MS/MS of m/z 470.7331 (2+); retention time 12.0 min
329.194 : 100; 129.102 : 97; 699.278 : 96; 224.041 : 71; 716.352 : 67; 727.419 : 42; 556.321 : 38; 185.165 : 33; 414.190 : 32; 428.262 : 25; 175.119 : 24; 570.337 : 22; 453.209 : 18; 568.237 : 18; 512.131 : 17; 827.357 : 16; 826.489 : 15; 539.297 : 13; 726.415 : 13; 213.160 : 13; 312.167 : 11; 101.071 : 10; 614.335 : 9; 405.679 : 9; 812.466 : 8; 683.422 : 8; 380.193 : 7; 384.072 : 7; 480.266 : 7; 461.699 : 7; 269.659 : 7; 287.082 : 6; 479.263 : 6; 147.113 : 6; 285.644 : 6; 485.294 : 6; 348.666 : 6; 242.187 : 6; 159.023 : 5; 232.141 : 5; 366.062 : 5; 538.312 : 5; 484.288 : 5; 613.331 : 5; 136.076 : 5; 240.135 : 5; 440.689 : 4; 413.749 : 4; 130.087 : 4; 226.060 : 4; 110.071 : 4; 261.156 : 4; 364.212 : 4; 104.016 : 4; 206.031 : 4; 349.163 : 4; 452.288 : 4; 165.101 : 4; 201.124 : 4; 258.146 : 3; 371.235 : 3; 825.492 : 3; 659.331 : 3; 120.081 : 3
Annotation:
175.119	y1 +R
453.209	y3 +YD
568.237	y4 +D
699.278	y5 +M
414.190	y6++ +K
242.187	b2 +IK
405.679	y6-NH3++
136.076	immonium Y
Candidates:
* IKMDYDR, probability 0.98
Modifications: none; Molecular formula: C40H65N11O13S; Theoretical neutral mass: 939.4484 Da; Mass error: +3.4 ppm; Matched intensity: 20%; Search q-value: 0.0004; Organism: Methanococcus maripaludis; Neutral mass: 939.452 Da; Order not fixed by the main ion series: Y5-D6

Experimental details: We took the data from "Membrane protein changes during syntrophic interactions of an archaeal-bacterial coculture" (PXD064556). Species listed for the study: Nitratidesulfovibrio vulgaris str. Hildenborough and Methanococcus maripaludis S2. Sample details: treatment: monoculture; material: whole cells; medium: CCMA medium, anaerobic, 37 °C; time: stationary phase. Proteins were subjected to digestion with trypsin. These are HCD spectra acquired on Orbitrap Exploris 480.